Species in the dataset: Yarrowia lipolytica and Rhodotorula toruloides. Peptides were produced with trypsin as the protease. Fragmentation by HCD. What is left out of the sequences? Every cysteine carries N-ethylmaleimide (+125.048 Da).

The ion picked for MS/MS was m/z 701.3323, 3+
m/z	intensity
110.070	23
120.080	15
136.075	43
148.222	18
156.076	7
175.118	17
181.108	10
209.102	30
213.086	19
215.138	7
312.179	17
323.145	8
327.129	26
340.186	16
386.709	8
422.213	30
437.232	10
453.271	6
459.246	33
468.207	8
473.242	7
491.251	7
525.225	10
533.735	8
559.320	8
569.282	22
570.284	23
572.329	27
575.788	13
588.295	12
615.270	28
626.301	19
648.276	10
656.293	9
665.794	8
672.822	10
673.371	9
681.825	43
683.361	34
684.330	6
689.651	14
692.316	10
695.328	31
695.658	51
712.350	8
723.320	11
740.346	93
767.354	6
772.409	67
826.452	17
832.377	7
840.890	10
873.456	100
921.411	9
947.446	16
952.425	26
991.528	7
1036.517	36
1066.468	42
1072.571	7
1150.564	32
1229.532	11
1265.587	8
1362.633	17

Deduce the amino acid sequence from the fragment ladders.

Precursor m/z 701.3323 at 3+ works out to 2100.975 Da neutral mass.

Starting from water plus a proton (19.018), the y series reads from the C-terminus:
y1 175.118: +156.100 = R
y2 312.179: +137.061 = H
y3 459.246: +147.067 = F
y4 572.329: +113.083 = L/I
y6 772.409: +200.080 = possibly A + E
y7 873.456: +101.047 = T
y8 1036.517: +163.061 = Y
y9 1150.564: +114.047 = N
y10 1265.587: +115.023 = D
y11 1362.633: +97.046 = P
From: last y ion; to: whole peptide (MH+); difference: 739.35 = an unassigned stretch

The b series is read from the N-terminus and starts from a proton (1.007):
b2 209.102: +208.095 = possibly A + H
b3 323.145: +114.043 = N
b4 422.213: +99.068 = V
b5 569.282: +147.069 = F
b6 626.301: +57.019 = G
b7 740.346: +114.045 = N
b9 952.425: +212.079 = possibly D + P
b10 1066.468: +114.043 = N
b11 1229.532: +163.064 = Y

The steps fix [208.095]NVFGNPDNYT[200.080]LFHR, where a mass stands for residues that they leave open. Any L could be I.

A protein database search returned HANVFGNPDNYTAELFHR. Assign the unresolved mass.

208.095: HA, 208.096 by calculation
200.080: AE, 200.080 by calculation
Its calculated mass is 2100.977 Da, and the precursor gives 2100.975.

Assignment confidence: 0.99
Peak assignments: 110.07 = Imm-H; 120.08 = Imm-F; 136.08 = Imm-Y; 175.12 = y1; 181.11 = a2; 209.10 = b2; 213.09 = internal PD; 312.18 = y2; 323.15 = b3; 327.13 = internal NPD; 386.71 = y6++; 422.21 = b4; 437.23 = y7++; 459.25 = y3; 468.21 = b9-NH3++; 525.23 = b10-NH3++; 533.74 = b10++; 569.28 = b5; 572.33 = y4; 575.79 = y9++; 615.27 = b11++; 626.30 = b6; 665.79 = b12++; 672.82 = y11-H2O++; 681.83 = y11++; 683.36 = y5-H2O; 695.33 = precursor-H2O+++; 695.66 = precursor-NH3+++; 712.35 = a7; 723.32 = b7-NH3; 740.35 = b7; 767.35 = y13++; 772.41 = y6; 832.38 = y14-NH3++; 840.89 = y14++; 873.46 = y7; 947.45 = y16++; 952.43 = b9; 1036.52 = y8; 1066.47 = b10; 1150.56 = y9; 1229.53 = b11; 1265.59 = y10; 1362.63 = y11